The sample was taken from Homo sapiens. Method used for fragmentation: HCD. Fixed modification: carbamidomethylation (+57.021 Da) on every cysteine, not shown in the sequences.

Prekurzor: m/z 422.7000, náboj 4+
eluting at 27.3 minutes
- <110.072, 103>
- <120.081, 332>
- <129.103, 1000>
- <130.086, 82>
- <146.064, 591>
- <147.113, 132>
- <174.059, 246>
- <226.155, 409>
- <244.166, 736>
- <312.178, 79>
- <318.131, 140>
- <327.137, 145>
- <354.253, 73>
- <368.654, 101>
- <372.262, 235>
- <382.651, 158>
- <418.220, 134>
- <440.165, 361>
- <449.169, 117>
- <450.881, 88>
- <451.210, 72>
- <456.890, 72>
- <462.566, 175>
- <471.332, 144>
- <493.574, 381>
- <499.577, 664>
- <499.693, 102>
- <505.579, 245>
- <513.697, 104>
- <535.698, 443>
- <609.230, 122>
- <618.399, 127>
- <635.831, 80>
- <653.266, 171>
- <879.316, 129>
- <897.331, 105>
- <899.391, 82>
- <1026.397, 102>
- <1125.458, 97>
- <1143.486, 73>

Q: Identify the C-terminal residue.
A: Lysine (K)

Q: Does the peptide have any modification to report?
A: Yes, namely acetylation on the N-terminus.

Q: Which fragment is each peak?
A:
110.072: imm(H)
120.081: imm(F)
129.103: y1-H2O+
130.086: y1-NH3+
146.064: a1+
147.113: y1+
174.059: b1+
226.155: y2-H2O+
244.166: y2+
354.253: y3-H2O+
372.262: y3+
462.566: y11+++
471.332: y4+
505.579: y12+++
535.698: b8++
609.230: b9++
618.399: y5+
635.831: y10++

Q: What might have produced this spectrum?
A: [Acetyl]-MEDHRDEDFVKPK
Assignment confidence: 0.99

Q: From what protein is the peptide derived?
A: NSFL1 cofactor p47 (NSFL1C, Q9UNZ2), residues 235 to 247.

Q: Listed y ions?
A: y1, y2, y3, y4, y5, y10, y11 and y12.

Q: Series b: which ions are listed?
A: b1, b8 and b9.